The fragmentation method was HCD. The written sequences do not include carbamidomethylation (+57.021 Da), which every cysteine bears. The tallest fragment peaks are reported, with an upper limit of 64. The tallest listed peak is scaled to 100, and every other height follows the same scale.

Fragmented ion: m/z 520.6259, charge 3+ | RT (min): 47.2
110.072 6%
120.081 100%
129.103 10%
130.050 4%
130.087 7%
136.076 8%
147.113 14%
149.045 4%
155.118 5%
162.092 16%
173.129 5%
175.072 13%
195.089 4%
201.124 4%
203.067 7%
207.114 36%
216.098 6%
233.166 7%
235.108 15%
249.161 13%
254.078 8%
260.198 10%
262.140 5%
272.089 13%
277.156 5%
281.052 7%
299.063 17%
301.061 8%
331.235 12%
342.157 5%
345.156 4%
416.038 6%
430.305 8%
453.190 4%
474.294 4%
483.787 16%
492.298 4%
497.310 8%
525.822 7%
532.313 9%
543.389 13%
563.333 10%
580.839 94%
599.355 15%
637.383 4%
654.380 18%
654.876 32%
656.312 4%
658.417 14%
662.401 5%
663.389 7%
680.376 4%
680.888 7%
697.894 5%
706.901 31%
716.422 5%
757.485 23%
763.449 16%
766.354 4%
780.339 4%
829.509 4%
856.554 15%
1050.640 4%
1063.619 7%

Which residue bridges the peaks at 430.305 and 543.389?
The gap amounts to 113.084; the matching residue is leucine or isoleucine (L/I) at residue mass 113.084.

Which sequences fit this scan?
- FSQFGHVVDIVALK (prob. 0.99)

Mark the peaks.
147.113 y1 | 260.198 y2 | 331.235 y3 | 430.305 y4 | 543.389 y5 | 658.417 y6 | 757.485 y7 | 856.554 y8 | 497.310 y9^2 | 1050.640 y10 | 525.822 y10^2 | 599.355 y11^2 | 663.389 y12^2 | 706.901 y13^2 | 235.108 b2 | 129.103 y1-18 | 130.087 y1-17 | 654.380 y12-18^2 | 654.876 y12-17^2 | 697.894 y13-18^2 | 345.156 b3-18 | 207.114 a2 | 195.089 internal-GH | 216.098 internal-SQ | 342.157 internal-FGH | 110.072 imm H | 120.081 imm F

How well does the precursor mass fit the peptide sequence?
Error +3.3 ppm vs. calculated m/z 520.6242.

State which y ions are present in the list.
y1, y2, y3, y4, y5, y6, y7, y8, y9, y10, y11, y12 and y13.